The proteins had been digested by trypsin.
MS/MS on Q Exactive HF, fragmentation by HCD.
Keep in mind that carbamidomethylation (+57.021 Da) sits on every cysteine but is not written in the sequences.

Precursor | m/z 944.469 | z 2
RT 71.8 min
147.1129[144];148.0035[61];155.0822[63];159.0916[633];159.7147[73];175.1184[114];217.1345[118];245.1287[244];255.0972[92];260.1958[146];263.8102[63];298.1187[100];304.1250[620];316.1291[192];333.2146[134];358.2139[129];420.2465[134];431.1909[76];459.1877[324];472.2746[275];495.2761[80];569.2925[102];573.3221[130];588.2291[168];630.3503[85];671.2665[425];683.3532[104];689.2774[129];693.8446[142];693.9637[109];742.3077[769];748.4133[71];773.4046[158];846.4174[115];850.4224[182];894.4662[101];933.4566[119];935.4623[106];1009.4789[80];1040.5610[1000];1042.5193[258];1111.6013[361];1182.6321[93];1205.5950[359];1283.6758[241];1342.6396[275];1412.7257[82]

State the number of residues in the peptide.
The peptide has 16 residues.

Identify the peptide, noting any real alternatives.
STPFLHYYMSQISSVK
Assignment confidence: secure

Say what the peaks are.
{"y1": 147.11, "y3": 333.21, "internal PFL": 358.21, "y4": 420.25, "b6": 683.35, "y7": 748.41, "b7": 846.42, "y14(2+)": 850.42, "prec-18(2+)": 935.46, "b8": 1009.48, "y9": 1042.52, "y10": 1205.60, "y11": 1342.64}

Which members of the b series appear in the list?
b6, b7 and b8.

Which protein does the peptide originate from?
Retinoic acid receptor responder (Tazarotene induced) 1 (RARRES1, Q0P5D6), residues 202 to 217.

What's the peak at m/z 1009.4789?
m/z 1009.4789 corresponds to b8, i.e. the first 8 residues (STPFLHYY), charge 1+.